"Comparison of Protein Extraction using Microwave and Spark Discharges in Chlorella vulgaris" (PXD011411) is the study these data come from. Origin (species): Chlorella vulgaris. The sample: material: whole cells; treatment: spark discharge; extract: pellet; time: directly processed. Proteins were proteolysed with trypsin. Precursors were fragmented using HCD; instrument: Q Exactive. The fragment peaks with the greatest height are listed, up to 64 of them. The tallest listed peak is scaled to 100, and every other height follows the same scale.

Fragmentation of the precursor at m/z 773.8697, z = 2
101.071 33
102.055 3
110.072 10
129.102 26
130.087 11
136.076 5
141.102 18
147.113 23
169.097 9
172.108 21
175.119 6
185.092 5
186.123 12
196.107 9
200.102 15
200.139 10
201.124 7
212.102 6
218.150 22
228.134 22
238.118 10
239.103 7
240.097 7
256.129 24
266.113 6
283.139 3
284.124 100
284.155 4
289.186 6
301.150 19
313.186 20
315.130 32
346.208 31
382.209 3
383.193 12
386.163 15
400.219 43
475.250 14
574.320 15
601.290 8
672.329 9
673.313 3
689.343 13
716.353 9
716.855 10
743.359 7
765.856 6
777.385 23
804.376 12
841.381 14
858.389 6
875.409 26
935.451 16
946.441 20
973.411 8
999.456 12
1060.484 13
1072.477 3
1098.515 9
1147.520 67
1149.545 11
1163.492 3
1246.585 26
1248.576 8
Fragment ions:
ion	m/z
y1 +K	147.113
y2 +A	218.150
y3 +A	289.186
y4 +G	346.208
y5 +E	475.250
y6 +V	574.320
y7 +D	689.343
y8 +D	804.376
y9 +A	875.409
y10 +A	946.441
y11 +N	1060.484
y12 +S	1147.520
y13 +V	1246.585
b2 +[+57.0215]-DK	301.150
b3 +V	400.219
b5 +SN	601.290
b6 +A	672.329
b7 +A	743.359
b8 +D	858.389
b9 +D	973.411
b10 +V	1072.477
y1-H2O	129.102
y1-NH3	130.087
y2-H2O	200.139
y2-NH3	201.124
b2-H2O	283.139
b2-NH3	284.124
b3-H2O	382.209
b3-NH3	383.193
int(GAA)	200.102
immonium E	102.055
Proposed sequence: [+57.0215]-DKVSNAADDVEGAAK (moderate, 65%); DK[+57.0215]VSNAADDVEGAAK (very weak, 5%)
The peaks do not settle the modification site.
Measured neutral mass: 1545.725 Da